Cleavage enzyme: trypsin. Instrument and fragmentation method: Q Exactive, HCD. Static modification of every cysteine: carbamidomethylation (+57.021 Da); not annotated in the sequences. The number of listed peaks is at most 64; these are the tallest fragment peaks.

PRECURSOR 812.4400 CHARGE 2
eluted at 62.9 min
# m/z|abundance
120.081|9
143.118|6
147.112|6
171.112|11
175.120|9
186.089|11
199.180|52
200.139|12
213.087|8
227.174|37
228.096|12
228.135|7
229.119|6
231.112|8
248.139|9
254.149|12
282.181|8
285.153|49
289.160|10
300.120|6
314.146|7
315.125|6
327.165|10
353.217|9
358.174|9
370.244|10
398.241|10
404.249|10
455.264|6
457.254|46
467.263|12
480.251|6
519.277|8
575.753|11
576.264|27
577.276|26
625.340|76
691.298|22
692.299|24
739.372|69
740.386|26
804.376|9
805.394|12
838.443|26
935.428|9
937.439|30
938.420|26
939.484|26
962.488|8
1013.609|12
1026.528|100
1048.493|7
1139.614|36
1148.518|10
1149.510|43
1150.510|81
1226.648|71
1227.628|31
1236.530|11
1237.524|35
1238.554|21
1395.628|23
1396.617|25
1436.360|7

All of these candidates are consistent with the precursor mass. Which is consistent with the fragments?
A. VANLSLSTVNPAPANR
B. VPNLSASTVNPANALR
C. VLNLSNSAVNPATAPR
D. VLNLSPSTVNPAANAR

A (VANLSLSTVNPAPANR). Matches (b and y ions) = 13 for A, 1 for B, 1 for C and 2 for D.

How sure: 99%
Peak identities:
175.12: y1
289.16: y2
457.25: y4
625.34: y6
739.37: y7
838.44: y8
939.48: y9
1026.53: y10
1139.61: y11
1226.65: y12
171.11: b2
285.15: b3
398.24: b4
467.26: b5-H2O
143.12: a2
370.24: a4
186.09: internal AN
200.14: internal NL-CO
228.14: internal NL